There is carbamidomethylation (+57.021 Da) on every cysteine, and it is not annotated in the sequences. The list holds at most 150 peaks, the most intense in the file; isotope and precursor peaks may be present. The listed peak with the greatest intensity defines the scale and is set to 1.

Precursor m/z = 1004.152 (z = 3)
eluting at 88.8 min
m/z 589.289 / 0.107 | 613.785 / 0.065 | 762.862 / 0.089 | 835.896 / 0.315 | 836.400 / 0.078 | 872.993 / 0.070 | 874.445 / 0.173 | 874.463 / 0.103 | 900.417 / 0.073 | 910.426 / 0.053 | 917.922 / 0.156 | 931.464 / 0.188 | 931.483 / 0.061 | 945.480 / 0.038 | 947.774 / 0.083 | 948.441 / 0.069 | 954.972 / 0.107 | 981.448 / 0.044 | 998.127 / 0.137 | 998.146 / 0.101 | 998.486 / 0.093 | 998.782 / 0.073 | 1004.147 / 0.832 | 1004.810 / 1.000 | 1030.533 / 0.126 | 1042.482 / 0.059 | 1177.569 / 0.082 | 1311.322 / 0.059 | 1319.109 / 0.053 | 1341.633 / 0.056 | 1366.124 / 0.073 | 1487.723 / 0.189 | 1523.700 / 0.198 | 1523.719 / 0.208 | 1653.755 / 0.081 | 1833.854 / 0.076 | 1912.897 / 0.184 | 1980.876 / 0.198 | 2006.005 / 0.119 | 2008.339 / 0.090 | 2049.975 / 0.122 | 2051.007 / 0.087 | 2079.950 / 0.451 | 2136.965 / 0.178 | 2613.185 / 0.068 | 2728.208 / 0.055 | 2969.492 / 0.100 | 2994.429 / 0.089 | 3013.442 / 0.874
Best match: GILNGDYDHLPEQAFYM(ox)VGGIEEAVEK
Probability: 90%
Modified residues: oxidation on M17
Intensity explained: 48%
Cleavages seen: 8 of 26
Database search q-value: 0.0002
Precursor neutral mass: 3009.434 Da
Stretches of unproven order: G1-N4, G5-L10, P11-A14, G20-K27
Peak annotations: [(1004.147, "p+++"), (2079.950, "b18+"), (835.896, "b15++"), (1523.719, "b14+"), (1980.876, "b17+"), (1487.723, "y13+"), (931.464, "y9+"), (1912.897, "y17+"), (2136.965, "b19+"), (874.445, "y8+"), (1030.533, "y10+"), (589.289, "y11++"), (998.146, "p-H2O+++"), (998.486, "p-H2O+++ iso1"), (1177.569, "y11+"), (1653.755, "b15-NH3+"), (836.400, "b15++ iso1"), (1833.854, "b16+"), (948.441, "y17-NH3++"), (2613.185, "y23+")]

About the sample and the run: Enzyme: trypsin. Instrument | timsTOF HT.